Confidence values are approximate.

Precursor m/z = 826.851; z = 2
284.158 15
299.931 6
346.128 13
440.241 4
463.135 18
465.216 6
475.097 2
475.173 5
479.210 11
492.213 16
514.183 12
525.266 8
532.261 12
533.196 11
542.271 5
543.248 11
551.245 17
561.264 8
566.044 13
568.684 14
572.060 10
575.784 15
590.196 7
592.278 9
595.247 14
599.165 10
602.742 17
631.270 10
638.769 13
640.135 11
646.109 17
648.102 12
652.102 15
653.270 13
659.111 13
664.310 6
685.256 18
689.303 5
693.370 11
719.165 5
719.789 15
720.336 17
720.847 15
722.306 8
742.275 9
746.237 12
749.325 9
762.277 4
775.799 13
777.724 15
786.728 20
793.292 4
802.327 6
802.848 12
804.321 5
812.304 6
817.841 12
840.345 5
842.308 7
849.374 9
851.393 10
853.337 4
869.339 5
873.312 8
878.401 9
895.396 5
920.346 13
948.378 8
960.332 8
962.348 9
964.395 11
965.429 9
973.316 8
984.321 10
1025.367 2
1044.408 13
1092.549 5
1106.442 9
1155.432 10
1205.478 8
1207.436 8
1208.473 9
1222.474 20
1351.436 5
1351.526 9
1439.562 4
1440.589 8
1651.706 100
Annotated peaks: 592.278: y5; 720.336: y6 +Q; 849.374: y7 +E; 964.395: y8 +D; 1222.474: y10 +EE; 1351.526: y11 +E; 719.789: y12++ +S; 689.303: b6; 804.321: b7 +D; 1205.478: y10-NH3; 602.742: y10-H2O++; 284.158: b3-H2O; 1044.408: b9-NH3; 817.841: prec-H2O++
Top candidate: TLSEEEDEQQMEGK, probability 0.99
Modified residues: none
Molecular formula: C65H105N17O31S
Calculated monoisotopic mass: 1651.6883 Da
Share of listed intensity explained: 17%
Backbone bonds with an ion: 7 of 13
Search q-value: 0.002
Observed mass: 1651.687 Da
Residues the ladder does not order: T1-L2, Q10-K14

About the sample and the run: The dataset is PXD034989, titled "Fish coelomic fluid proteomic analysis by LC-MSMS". Digest: trypsin. Acquisition was done on timsTOF Pro.